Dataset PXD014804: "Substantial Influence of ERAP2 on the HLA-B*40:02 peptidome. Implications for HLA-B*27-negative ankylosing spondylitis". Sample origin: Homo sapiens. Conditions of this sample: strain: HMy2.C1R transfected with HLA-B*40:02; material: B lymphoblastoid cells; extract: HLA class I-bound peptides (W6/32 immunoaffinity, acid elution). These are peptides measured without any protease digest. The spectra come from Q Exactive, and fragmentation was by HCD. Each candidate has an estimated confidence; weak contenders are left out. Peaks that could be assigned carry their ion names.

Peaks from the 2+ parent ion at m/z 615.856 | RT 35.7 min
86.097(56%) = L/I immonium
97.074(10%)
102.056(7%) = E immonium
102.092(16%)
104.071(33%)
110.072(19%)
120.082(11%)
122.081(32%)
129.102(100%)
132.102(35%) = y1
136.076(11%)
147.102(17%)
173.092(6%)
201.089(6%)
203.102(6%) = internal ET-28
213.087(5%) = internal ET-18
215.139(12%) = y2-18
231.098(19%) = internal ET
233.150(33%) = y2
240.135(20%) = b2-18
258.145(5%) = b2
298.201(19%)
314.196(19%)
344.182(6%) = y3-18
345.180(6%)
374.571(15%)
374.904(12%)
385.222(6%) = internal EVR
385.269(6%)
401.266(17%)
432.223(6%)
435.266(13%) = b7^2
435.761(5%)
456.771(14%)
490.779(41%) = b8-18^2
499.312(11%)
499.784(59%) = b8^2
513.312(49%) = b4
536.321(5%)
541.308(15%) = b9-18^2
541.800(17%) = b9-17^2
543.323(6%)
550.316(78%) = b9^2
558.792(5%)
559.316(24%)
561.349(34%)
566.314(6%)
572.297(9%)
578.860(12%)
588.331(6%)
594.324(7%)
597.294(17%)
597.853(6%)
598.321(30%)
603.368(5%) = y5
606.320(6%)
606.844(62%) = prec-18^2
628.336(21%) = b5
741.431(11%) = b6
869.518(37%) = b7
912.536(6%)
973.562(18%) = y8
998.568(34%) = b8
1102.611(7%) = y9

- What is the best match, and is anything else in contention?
  KEVRDLKETL
Match probability: 99%
Lower-ranked matches: none close

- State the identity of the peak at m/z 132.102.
  For m/z 132.102, the assignment is y1: the last residue (L), charge 1+.

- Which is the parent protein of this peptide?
  Sperm-associated antigen 5 (SPAG5, Q96R06), residues 794 to 803.

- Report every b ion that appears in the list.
  b2, b4, b5, b6, b7, b8 and b9.

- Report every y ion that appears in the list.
  y1, y2, y5, y8 and y9.